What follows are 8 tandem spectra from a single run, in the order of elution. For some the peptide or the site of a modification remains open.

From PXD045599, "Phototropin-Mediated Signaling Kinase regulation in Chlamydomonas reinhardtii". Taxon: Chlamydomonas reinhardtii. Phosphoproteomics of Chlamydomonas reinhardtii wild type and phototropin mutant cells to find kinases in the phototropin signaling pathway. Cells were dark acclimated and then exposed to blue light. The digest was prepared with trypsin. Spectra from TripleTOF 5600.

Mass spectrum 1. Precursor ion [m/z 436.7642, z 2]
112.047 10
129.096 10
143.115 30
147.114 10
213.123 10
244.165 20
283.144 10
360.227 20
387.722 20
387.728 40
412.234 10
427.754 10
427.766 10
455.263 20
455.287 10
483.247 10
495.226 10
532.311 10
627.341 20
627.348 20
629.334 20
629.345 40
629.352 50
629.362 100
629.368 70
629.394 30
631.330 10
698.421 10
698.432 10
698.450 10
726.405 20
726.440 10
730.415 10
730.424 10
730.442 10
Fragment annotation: y1 = 147.114, y4 = 360.227, y6 = 532.311, y7 = 629.362, y8 = 730.415, b2 = 244.165, b7 = 627.348, b8 = 726.405, a8 = 698.421, parent-H2O^2+ = 427.754
Peptide: K(+14.02)TPATGGVK - 90%
Modifications: methylation on K1 | Molecular formula: C38H69N11O12 | Calculated mass: 871.5127 Da | Error: +1.3 ppm | Intensity explained: 32% | Backbone bonds with an ion: 6 of 8

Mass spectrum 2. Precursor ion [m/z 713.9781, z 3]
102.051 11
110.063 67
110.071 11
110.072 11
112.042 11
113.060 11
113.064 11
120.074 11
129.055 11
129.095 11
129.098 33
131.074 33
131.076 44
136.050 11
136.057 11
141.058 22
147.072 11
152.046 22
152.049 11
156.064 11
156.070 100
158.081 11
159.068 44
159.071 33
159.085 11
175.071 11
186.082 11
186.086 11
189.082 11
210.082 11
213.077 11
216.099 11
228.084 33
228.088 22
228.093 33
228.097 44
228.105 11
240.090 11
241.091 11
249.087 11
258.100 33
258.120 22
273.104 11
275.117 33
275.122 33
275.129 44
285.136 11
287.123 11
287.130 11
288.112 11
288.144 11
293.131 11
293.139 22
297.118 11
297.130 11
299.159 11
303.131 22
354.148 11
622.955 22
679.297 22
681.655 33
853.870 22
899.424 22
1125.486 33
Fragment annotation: nothing assigned
Peptide: no peptide assigned

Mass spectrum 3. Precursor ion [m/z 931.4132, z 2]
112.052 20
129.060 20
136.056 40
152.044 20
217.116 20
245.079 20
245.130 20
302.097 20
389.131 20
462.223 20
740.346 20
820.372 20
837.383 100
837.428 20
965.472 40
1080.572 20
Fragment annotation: y4 = 462.223, y6 = 740.346, y7 = 837.383, y8 = 965.472, y7-NH3 = 820.372, internal DE = 245.079, internal PF = 245.130, internal DAD = 302.097, internal SDAD = 389.131
Peptide: TSDADEYDKPFMTGER - 85%
Modifications: none | Molecular formula: C78H116N20O31S | Calculated mass: 1860.7836 Da | Error: +15.2 ppm | Intensity explained: 64% | Backbone bonds with an ion: 4 of 15

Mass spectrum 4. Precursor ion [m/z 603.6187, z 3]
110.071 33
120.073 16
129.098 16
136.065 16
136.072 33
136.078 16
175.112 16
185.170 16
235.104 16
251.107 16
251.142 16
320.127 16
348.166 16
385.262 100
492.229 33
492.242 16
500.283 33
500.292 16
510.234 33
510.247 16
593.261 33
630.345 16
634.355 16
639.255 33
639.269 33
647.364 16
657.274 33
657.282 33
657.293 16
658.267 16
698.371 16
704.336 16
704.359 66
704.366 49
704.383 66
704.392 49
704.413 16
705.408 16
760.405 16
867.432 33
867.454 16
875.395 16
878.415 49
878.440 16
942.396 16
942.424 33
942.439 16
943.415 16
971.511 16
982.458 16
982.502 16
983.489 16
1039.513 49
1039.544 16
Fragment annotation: y3 = 385.262, y4 = 500.283, y5 = 647.364, y6 = 704.366, y7 = 867.432, y8 = 982.458, b5 = 510.234, b6 = 657.274, b9 = 942.396, b3-H2O = 348.166, b5-H2O = 492.229, b6-H2O = 639.255, b6-H2O^2+ = 320.127, imm(H) = 110.071, imm(Y) = 136.078
Peptide: HLDGSM(+15.99)LGDYGFDPLR - 99%
Modifications: oxidation on M6 | Molecular formula: C79H117N21O26S | Calculated mass: 1807.8199 Da | Error: +7.9 ppm | Intensity explained: 34% | Backbone bonds with an ion: 8 of 15

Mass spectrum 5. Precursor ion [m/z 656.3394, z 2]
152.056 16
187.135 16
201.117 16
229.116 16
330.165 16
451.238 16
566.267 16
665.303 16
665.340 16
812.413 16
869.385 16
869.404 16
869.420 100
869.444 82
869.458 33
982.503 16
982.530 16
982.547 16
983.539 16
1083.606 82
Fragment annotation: y3 = 451.238, y4 = 566.267, y5 = 665.340, y6 = 812.413, y7 = 869.420, y8 = 982.503, b2 = 229.116, b3 = 330.165
Peptide: EVTLGFVDLM(+31.99)R - 85%
Modifications: dioxidation on M10 | Molecular formula: C57H94N14O19S | Calculated mass: 1310.6540 Da | Error: +7.8 ppm | Intensity explained: 38% | Backbone bonds with an ion: 7 of 10

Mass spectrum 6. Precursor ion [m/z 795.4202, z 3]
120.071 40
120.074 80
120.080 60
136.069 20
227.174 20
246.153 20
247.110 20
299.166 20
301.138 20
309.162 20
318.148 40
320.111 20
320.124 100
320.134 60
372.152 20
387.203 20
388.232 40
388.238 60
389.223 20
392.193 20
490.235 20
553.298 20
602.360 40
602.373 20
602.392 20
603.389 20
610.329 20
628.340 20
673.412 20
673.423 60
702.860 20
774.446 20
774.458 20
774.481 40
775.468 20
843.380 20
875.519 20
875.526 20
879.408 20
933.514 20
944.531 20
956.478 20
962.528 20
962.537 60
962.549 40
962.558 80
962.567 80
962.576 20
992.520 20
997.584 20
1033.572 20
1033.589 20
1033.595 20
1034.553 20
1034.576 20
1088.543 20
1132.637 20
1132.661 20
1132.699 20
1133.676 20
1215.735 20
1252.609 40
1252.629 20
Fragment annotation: y2 = 246.153, y4 = 388.232, y6 = 602.360, y7 = 673.412, y8 = 774.446, y10 = 962.528, y11 = 1033.572, y12 = 1132.637, b3 = 320.124, b5 = 490.235, b12 = 1252.609, y10-H2O = 944.531, b11-NH3 = 1088.543, internal M(+15.99)VA = 318.148, imm(F) = 120.080
Peptide: DGFIGSSTNLIM(+15.99)VASTTATLAAAR - 90%
Modifications: oxidation on M12 | Molecular formula: C101H170N28O36S | Calculated mass: 2383.2053 Da | Error: +14.0 ppm | Intensity explained: 27% | Backbone bonds with an ion: 10 of 23

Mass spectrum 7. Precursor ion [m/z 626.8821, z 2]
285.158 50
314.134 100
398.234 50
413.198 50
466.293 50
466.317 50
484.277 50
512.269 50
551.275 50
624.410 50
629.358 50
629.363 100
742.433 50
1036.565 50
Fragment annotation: y6 = 629.358, y7 = 742.433, b3 = 285.158, b4 = 398.234, b6 = 624.410, internal PTD = 314.134, internal PTDVV = 512.269
Peptide: GVQLLLPTDVVV - 90%
Modifications: none | Molecular formula: C58H101N13O17 | Calculated mass: 1251.7438 Da | Error: +4.6 ppm | Intensity explained: 50% | Backbone bonds with an ion: 4 of 11

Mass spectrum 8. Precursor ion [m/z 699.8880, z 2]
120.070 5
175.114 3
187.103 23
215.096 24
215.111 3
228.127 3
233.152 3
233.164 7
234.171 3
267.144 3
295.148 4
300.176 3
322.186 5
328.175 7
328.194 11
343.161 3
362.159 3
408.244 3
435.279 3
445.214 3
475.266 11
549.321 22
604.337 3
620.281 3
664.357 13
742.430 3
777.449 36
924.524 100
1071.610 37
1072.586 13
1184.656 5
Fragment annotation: y2 = 322.186, y3 = 435.279, y4 = 549.321, y9 = 1184.656
Peptide: DVLFFIDNIFR - 55%